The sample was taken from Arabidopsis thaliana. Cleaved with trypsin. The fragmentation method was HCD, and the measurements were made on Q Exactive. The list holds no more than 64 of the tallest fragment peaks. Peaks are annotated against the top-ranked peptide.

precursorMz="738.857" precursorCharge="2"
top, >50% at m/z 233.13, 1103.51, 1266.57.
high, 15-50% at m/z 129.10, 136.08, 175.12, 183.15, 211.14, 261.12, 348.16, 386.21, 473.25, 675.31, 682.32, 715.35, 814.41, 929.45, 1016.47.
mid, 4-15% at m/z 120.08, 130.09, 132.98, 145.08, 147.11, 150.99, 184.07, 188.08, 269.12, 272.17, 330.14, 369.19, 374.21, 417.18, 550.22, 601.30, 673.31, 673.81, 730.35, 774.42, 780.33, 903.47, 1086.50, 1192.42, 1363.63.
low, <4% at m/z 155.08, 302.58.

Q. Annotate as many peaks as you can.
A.
- y1 +R, 175.12
- y3 +PN, 386.21
- y4 +S, 473.25
- y5 +Q, 601.30
- y6 +N, 715.35
- y7 +V, 814.41
- y8 +D, 929.45
- y9 +S, 1016.47
- y10 +S, 1103.51
- y11 +Y, 1266.57
- y12 +P, 1363.63
- y12^2+, 682.32
- b2 +LP, 211.14
- b3 +Y, 374.21
- y3-NH3, 369.19
- y10-NH3, 1086.50
- y12-H2O^2+, 673.31
- y12-NH3^2+, 673.81
- a2, 183.15
- parent-NH3^2+, 730.35
- int(PY-CO), 233.13
- int(PY), 261.12
- int(PYS-H2O), 330.14
- int(PYS), 348.16
- int(PYSSD), 550.22
- imm. Y, 136.08

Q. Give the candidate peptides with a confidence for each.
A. LPYSSDVNQSPNR (high, 99%)

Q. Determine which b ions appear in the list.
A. b2 and b3.

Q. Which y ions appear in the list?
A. y1, y3, y4, y5, y6, y7, y8, y9, y10, y11 and y12.

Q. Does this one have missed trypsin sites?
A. No.